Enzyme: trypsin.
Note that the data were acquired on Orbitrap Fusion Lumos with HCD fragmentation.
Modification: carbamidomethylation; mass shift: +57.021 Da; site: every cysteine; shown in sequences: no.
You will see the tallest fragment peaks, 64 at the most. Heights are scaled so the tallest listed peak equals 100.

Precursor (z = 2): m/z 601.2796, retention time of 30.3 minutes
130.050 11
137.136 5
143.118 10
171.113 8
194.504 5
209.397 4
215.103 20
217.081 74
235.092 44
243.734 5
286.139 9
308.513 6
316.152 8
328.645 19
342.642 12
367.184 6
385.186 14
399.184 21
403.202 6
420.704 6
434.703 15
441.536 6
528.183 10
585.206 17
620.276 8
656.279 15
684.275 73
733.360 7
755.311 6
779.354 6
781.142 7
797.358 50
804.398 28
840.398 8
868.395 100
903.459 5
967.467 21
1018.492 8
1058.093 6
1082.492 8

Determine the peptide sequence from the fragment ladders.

For precursor m/z 601.2796 and charge 2+: neutral mass 1200.545 Da.

b-ion ladder, read starting at the N-terminus, from a single proton (1.007):
b 528.183: +527.176 = an open gap
b 585.206: +57.023 = G
b 684.275: +99.069 = V
b 797.358: +113.083 = L/I
b 868.395: +71.037 = A
b 967.467: +99.072 = V
b 1082.492: +115.025 = D
From the final b ion to the whole peptide (MH+ minus water): 101.05 = T

So far the sequence reads [gap 527.176]GVLAVDT, with masses in place of the unread parts. Any L could be I.

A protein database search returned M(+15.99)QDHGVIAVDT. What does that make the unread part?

- M(+15.99)QDH: calculated 527.180, observed 527.176
The whole peptide comes to 1200.544 Da, against 1200.545 measured.

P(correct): 98%
Annotated peaks:
143.118: internal AV-CO
171.113: internal AV
215.103: internal VD
217.081: y2-H2O
235.092: y2
286.139: internal AVD
316.152: y3-H2O
342.642: b6++
399.184: b7++
434.703: b8++
528.183: b4
585.206: b5
620.276: b6-CH4SO
656.279: a6
684.275: b6
733.360: b7-CH4SO
779.354: b7-H2O
797.358: b7
804.398: b8-CH4SO
840.398: a8
868.395: b8
967.467: b9
1018.492: b10-CH4SO
1082.492: b10